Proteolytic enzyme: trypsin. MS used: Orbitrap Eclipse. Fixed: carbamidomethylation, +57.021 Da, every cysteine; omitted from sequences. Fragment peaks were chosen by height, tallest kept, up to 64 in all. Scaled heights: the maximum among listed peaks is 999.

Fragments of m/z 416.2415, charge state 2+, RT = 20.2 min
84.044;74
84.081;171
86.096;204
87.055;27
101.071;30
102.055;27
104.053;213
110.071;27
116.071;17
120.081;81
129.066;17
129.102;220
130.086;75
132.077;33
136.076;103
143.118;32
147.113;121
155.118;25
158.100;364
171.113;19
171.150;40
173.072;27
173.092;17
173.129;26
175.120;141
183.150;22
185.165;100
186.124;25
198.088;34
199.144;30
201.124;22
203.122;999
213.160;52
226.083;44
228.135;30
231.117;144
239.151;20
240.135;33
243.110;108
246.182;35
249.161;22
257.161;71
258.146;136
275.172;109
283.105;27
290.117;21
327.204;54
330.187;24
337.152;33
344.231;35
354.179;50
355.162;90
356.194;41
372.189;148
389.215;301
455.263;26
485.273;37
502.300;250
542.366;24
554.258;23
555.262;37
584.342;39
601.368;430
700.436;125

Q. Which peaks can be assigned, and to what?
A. immonium Q-NH3 at 84.04 | immonium K-NH3 at 84.08 | immonium L/I at 86.10 | immonium N at 87.06 | immonium Q at 101.07 | immonium M at 104.05 | y1-H2O+ at 129.10 | y1-NH3+ at 130.09 | y1+ at 147.11 | internal VV-CO at 171.15 | internal VI-CO at 185.17 | internal VV at 199.14 | a2+ at 203.12 | internal VI at 213.16 | internal IN at 228.14 | b2+ at 231.12 | internal NQ at 243.11 | y2-H2O+ at 257.16 | y2-NH3+ at 258.15 | y2+ at 275.17 | internal VIN at 327.20 | b3+ at 330.19 | internal INQ at 356.19 | y3-NH3+ at 372.19 | y3+ at 389.22 | internal VINQ at 455.26 | y4-NH3+ at 485.27 | y4+ at 502.30 | y5-NH3+ at 584.34 | y5+ at 601.37 | y6+ at 700.44

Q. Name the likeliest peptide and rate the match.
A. MVVINQK, confident

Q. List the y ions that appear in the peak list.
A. y1, y2, y3, y4, y5 and y6.

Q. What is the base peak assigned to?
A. The peak at m/z 203.122 comes from a2+, that is, the first 2 residues (MV), charge 1+, minus CO.

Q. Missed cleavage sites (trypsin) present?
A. No, none.